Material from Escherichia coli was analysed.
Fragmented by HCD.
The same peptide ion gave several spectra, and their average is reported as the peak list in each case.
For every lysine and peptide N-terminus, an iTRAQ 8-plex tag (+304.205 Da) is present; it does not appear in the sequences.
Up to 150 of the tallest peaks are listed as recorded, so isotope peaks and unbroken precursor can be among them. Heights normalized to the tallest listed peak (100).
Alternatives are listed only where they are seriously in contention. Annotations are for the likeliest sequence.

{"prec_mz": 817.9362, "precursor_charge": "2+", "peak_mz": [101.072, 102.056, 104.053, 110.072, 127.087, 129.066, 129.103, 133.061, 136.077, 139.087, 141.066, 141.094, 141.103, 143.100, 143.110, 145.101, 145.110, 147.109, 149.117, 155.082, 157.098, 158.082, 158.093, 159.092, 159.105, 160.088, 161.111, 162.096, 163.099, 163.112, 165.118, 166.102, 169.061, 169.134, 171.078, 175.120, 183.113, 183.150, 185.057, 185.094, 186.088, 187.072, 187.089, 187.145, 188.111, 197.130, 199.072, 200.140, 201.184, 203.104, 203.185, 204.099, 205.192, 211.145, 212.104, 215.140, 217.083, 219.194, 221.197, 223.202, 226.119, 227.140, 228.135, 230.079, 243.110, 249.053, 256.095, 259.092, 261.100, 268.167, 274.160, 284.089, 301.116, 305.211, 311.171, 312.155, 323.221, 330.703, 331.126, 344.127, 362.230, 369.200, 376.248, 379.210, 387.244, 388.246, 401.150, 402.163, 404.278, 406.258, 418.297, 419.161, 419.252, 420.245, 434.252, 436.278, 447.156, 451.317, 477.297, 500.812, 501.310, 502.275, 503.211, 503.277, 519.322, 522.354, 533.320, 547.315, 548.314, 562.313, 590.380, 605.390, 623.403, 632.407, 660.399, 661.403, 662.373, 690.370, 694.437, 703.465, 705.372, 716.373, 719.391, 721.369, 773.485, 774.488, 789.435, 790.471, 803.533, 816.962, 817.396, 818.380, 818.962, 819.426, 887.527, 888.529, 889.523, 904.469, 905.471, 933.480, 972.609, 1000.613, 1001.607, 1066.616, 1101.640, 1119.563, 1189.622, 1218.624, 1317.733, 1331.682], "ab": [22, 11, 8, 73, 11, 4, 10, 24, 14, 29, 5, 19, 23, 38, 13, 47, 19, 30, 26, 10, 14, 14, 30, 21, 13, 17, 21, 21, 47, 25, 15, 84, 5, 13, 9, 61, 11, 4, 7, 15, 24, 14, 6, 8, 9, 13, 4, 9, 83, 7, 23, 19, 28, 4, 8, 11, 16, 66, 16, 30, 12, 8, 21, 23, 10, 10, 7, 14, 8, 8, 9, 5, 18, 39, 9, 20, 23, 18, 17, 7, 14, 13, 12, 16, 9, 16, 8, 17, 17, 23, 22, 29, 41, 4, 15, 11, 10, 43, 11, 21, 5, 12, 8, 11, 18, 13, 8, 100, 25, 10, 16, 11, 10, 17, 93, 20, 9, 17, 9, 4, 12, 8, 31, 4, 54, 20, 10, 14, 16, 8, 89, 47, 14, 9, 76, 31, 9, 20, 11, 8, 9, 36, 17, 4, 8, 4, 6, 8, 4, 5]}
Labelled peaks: 133.061 = y1; 204.099 = y2; 419.252 = b1; 547.315 = b2; 660.399 = b3; 773.485 = b4; 887.527 = b5; 1000.613 = b6; 1317.733 = b9; 186.088 = y2-18; 187.072 = y2-17; 301.116 = y3-17; 519.322 = a2; 632.407 = a3; 972.609 = a6; 331.126 = TDN internal; 402.163 = TDNA internal; 101.072 = Imm-Q; 305.211 = tag ion; 187.089 = y2-18 M+1; 548.314 = b2 M+1; 661.403 = b3 M+1; 774.488 = b4 M+1; 888.529 = b5 M+1; 889.523 = b5 M+2; 1001.607 = b6 M+1
Top hit: NQILNLTTDNAN
Probability correct: 99%
PTMs: only the fixed ones
Calculated monoisotopic mass: 1633.8578 Da